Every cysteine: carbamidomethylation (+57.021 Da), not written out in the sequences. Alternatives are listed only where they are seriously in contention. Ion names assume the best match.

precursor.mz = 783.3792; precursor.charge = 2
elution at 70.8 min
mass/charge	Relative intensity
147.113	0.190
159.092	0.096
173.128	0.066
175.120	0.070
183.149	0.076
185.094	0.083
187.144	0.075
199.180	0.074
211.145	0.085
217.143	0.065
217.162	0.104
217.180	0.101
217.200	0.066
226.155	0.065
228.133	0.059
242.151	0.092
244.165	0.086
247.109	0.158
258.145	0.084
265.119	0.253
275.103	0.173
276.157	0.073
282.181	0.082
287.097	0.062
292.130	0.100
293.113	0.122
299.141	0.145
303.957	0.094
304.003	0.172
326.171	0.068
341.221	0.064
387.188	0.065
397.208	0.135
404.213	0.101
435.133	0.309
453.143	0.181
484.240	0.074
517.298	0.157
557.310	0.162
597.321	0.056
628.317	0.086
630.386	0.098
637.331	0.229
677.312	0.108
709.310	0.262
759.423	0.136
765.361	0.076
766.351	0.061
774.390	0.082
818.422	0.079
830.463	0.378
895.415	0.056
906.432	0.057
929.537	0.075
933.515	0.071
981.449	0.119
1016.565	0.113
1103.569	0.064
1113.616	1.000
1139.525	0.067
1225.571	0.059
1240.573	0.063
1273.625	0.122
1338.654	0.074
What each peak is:
mz,ion
147.113,y1
276.157,y2
404.213,y3
517.298,y4
630.386,y5
759.423,y6
830.463,y7
929.537,y8
1016.565,y9
1113.616,y10
557.310,y10^2
637.331,y11^2
293.113,b2
453.143,b3
258.145,y2-H2O
387.188,y3-NH3
628.317,y11-H2O^2
275.103,b2-H2O
435.133,b3-H2O
265.119,a2
185.094,internal PS
242.151,internal IQ
484.240,internal PSVAE
597.321,internal PSVAEI
Rank 1: EYCPSVAEIIQEK - 0.99
Chemical formula: C68H108N16O24S; Mass error: -0.3 ppm; Bonds covered: 11 of 12; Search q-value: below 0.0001; Observed mass: 1564.744 Da; Order not shown by the fragments: E1-Y2

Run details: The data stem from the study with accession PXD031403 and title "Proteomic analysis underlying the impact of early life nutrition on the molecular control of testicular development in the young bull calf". Sample from Bos taurus. Cleaved with trypsin. The mass spectrometer used was Q Exactive, with HCD as the fragmentation method.